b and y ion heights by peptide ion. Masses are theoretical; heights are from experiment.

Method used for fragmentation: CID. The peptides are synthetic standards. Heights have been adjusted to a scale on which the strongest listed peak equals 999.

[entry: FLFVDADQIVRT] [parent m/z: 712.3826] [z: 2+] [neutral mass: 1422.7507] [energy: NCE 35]
|ProductMz|RA|ion|
|-----|-----|-----|
|652.854|999|b11 2+|
|917.469|599|y8|
|276.167|398|y2|
|1148.599|375|b10|
|1163.605|287|y10|
|1016.537|280|y9|
|408.228|250|b3|
|582.306|198|y10 2+|
|375.235|192|y3|
|802.442|191|y7|
|731.405|189|y6|
|261.160|175|b2|
|1049.530|165|b9|
|488.319|147|y4|
|507.297|121|b4|
|616.378|104|y5|
|638.848|103|y11 2+|
|622.324|98|b5|
|693.361|87|b6|
|936.446|80|b8|
|808.388|59|b7|
|508.772|41|y9 2+|
|1276.690|4|y11|
|1304.700|4|b11|
|459.238|2|y8 2+|
|366.206|1|y6 2+|
END

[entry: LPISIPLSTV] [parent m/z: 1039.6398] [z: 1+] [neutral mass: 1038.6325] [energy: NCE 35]
|ProductMz|RA|ion|
|-----|-----|-----|
|516.303|999|y5|
|524.344|207|b5|
|922.561|145|b9|
|821.513|83|b8|
|716.419|82|y7|
|734.481|75|b7|
|629.387|56|y6|
|411.260|51|b4|
|621.397|31|b6|
|829.503|21|y8|
|926.556|19|y9|
|306.166|17|y3|
|324.228|10|b3|
|419.250|2|y4|
END

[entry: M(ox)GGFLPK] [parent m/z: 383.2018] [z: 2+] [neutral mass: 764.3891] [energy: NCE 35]
|ProductMz|RA|ion|
|-----|-----|-----|
|244.166|999|y2|
|522.238|547|b5|
|618.361|173|y6|
|561.340|159|y5|
|504.318|125|y4|
|357.250|124|y3|
|409.154|121|b4|
|205.064|116|b2|
|619.291|89|b6|
|262.086|75|b3|
|147.113|62|y1|
|281.173|4|y5 2+|
END

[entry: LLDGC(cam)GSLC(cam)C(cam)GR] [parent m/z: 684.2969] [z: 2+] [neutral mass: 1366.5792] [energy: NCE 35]
|ProductMz|RA|ion|
|-----|-----|-----|
|809.339|999|y7|
|1141.418|959|y10|
|552.202|779|y4|
|571.213|738|y10 2+|
|1026.391|515|y9|
|665.286|359|y5|
|752.318|314|y6|
|392.171|291|y3|
|627.755|265|y11 2+|
|969.370|237|y8|
|816.392|204|b8|
|342.202|144|b3|
|559.254|131|b5|
|976.423|124|b9|
|513.699|104|y9 2+|
|1193.475|101|b11|
|485.189|95|y8 2+|
|227.175|93|b2|
|703.308|84|b7|
|616.276|77|b6|
|1136.453|66|b10|
|232.140|58|y2|
|399.224|40|b4|
|405.173|12|y7 2+|
|1254.502|9|y11|
END

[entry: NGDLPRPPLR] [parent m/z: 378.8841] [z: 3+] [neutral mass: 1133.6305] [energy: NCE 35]
|ProductMz|RA|ion|
|-----|-----|-----|
|368.235|999|y6 2+|
|510.801|249|y9 2+|
|482.290|194|y8 2+|
|482.309|194|y4|
|424.777|142|y7 2+|
|241.658|31|y4 2+|
|319.708|24|y5 2+|
|172.072|23|b2|
|287.099|21|b3|
|385.256|10|y3|
|400.183|9|b4|
|327.172|6|b6 2+|
|288.203|5|y2|
|175.119|2|y1|
|497.235|1|b5|
|653.337|1|b6|
|638.410|1|y5|
|193.132|1|y3 2+|
|848.547|1|y7|
END

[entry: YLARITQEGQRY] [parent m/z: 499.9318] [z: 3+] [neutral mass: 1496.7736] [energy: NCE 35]
|ProductMz|RA|ion|
|-----|-----|-----|
|611.320|999|y10 2+|
|667.862|161|y11 2+|
|277.155|143|b2|
|523.262|139|y4|
|488.267|110|b8 2+|
|652.305|109|y5|
|423.745|63|b7 2+|
|575.802|39|y9 2+|
|466.241|34|y3|
|780.363|27|y6|
|359.716|26|b6 2+|
|658.857|24|b11 2+|
|718.425|23|b6|
|617.377|20|b5|
|390.685|18|y6 2+|
|441.209|16|y7 2+|
|846.483|16|b7|
|516.777|12|b9 2+|
|338.182|12|y2|
|182.081|9|y1|
|348.192|8|b3|
|580.807|7|b10 2+|
|309.192|7|b5 2+|
|504.293|6|b4|
|881.411|6|y7|
|252.650|4|b4 2+|
|326.656|3|y5 2+|
|975.526|3|b8|
|262.135|2|y4 2+|
|233.624|1|y3 2+|
|994.495|1|y8|
|1032.547|1|b9|
END

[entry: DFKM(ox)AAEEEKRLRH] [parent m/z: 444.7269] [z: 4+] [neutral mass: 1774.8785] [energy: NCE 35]
|ProductMz|RA|ion|
|-----|-----|-----|
|548.797|999|y8 2+|
|505.268|886|y12 3+|
|484.275|473|y7 2+|
|584.315|158|y9 2+|
|609.270|123|b5|
|291.185|110|y4 2+|
|389.879|88|y9 3+|
|540.944|88|b13 3+|
|419.754|87|y6 2+|
|462.570|81|y11 3+|
|305.139|79|b5 2+|
|340.657|67|b6 2+|
|366.200|57|y8 3+|
|534.221|49|b9 2+|
|269.620|48|b4 2+|
|413.558|48|y10 3+|
|263.103|47|b2|
|693.351|41|y11 2+|
|619.834|40|y10 2+|
|391.198|35|b3|
|237.158|33|y5 3+|
|680.307|33|b6|
|280.172|31|y6 3+|
|538.233|25|b4|
|405.179|23|b7 2+|
|425.262|21|y3|
|156.077|21|y1|
|323.186|20|y7 3+|
|469.700|16|b8 2+|
|809.350|12|b7|
|399.182|11|b10 3+|
|581.363|10|y4|
|598.269|8|b10 2+|
|676.319|7|b11 2+|
|451.215|6|b11 3+|
|938.392|6|b8|
|312.178|6|y2|
|213.135|4|y3 2+|
|1067.435|4|b9|
|488.910|2|b12 3+|
|709.458|2|y5|
|757.399|2|y12 2+|
|196.102|1|b3 2+|
|194.459|1|y4 3+|
|142.425|1|y3 3+|
|838.501|1|y6|
|1195.530|1|b10|
END